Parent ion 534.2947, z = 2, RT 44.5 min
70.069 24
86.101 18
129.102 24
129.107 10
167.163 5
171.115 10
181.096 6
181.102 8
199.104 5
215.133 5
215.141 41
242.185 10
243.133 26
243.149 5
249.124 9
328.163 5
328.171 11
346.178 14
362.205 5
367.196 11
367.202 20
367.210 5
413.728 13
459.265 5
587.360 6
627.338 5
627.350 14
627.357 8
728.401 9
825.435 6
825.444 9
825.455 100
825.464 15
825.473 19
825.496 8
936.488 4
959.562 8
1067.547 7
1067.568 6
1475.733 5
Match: LEPTFIKGY (very strong, 99%)
Modifications: none
Monoisotopic mass: 1066.5699 Da
Mass error: +4.6 ppm
Bond coverage: 4 of 8
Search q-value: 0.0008
Protein match: Stress-induced-phosphoprotein 1 (STIP1, P31948)
Species: Homo sapiens
Neutral mass: 1066.575 Da
Peaks accounted for: 215.141 is a2, 243.133 is b2, 328.163 is int PTF-H2O, 346.178 is int PTF, 362.205 is int TFI, 367.196 is y3, 627.350 is y5, 728.401 is y6, 825.455 is y7, 936.488 is y8-H2O

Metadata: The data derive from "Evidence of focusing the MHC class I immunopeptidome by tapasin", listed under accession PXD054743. Species: Homo sapiens. Conditions of this sample: strain: LCL 721.220; material: B-lymphoblast cell line; genotype: HLA-B*44:02 with tapasin; extract: MHC class I immunoaffinity purified peptides, acid eluted; fraction: 8. The peptides under study were measured in the absence of a protease digestion step. These spectra were measured on TripleTOF 5600.